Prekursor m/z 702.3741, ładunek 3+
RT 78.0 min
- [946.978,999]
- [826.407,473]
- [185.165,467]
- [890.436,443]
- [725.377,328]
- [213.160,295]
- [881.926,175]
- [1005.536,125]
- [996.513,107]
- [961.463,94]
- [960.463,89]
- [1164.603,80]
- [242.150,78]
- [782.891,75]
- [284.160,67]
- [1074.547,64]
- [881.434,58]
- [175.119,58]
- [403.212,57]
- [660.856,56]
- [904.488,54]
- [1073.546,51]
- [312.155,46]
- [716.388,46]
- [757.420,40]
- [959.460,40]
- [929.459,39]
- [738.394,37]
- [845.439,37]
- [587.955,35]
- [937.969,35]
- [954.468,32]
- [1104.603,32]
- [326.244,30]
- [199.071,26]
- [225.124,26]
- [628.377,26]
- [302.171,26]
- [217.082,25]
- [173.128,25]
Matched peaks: 175.119 y1 +R, 738.394 y5, 954.468 y7 +SE, 1164.603 y9 +PI, 660.856 y10^2 +R, 725.377 y11^2 +E, 782.891 y12^2 +D, 826.407 y13^2 +S, 890.436 y14^2 +Q, 946.978 y15^2 +L, 996.513 y16^2 +V, 213.160 b2 +LV, 326.244 b3 +L, 881.434 y14-H2O^2, 881.926 y14-NH3^2, 937.969 y15-H2O^2, 185.165 a2, 199.071 int. SE-H2O, 217.082 int. SE, 242.150 int. LQ
Candidates, best first: {"LVLQSDERPISETWLYR": "secure"}
Theoretical neutral mass: 2104.0953 Da
Explained intensity: 79%
Bond coverage: 11 of 16
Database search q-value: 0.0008
Order not fixed by the main ion series: P9-I10, S11-E12, T13-Y16

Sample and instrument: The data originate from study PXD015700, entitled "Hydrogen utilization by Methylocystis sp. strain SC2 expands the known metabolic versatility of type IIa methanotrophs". In terms of species, the sample is from Methylocystis hydrogenophila. Sample conditions: strain: SC2; material: cells. Protease: trypsin. MS instrument: Q Exactive.